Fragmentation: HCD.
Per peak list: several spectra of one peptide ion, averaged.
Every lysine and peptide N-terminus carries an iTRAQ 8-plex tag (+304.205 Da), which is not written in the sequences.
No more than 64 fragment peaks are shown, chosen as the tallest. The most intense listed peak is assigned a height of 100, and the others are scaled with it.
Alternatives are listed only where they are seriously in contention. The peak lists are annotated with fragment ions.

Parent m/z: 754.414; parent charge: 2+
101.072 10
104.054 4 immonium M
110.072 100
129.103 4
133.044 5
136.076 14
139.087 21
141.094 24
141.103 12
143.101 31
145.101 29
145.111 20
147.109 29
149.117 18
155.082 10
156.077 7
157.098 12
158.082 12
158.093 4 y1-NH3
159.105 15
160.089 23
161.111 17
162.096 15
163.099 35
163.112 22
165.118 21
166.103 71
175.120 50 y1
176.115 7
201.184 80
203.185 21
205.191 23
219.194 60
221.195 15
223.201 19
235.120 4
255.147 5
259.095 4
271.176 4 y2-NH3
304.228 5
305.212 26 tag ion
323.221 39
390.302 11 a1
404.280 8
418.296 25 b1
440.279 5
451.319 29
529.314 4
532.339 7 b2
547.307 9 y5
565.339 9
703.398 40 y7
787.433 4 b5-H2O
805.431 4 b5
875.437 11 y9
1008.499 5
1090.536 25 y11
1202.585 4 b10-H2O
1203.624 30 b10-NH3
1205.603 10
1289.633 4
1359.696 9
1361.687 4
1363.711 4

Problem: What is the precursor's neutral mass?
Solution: The calculation (m/z − 1.00728) × 2 returns 1506.813 Da.

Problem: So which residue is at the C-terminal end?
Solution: It is arginine (R).

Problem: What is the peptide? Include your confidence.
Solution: INTGDGVGMAIR (0.99)